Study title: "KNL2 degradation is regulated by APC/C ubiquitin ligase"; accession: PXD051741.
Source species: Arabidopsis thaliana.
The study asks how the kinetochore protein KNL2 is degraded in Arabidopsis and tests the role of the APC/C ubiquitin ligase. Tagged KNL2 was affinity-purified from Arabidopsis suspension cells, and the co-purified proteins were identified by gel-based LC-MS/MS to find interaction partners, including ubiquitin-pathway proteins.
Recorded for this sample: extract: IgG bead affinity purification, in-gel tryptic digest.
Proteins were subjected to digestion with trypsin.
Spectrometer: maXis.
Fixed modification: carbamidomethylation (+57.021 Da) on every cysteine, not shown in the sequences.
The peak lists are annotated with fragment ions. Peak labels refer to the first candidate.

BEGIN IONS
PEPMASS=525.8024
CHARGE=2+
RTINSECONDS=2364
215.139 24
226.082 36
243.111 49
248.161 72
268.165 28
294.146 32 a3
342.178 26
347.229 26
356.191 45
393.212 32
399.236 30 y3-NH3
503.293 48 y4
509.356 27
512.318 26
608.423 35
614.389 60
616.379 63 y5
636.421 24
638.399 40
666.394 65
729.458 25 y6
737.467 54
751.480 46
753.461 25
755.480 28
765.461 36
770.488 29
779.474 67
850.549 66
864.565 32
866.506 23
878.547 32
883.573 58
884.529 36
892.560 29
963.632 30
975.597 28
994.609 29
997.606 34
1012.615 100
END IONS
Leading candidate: YGTLLSLQR
Reliability: highly likely, 90%
Modified residues: none
Formula: C47H79N13O14
Calculated monoisotopic mass: 1049.5869 Da
Error: +3.1 ppm
Bonds covered: 3 of 8
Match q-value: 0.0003
Measured neutral mass: 1049.590 Da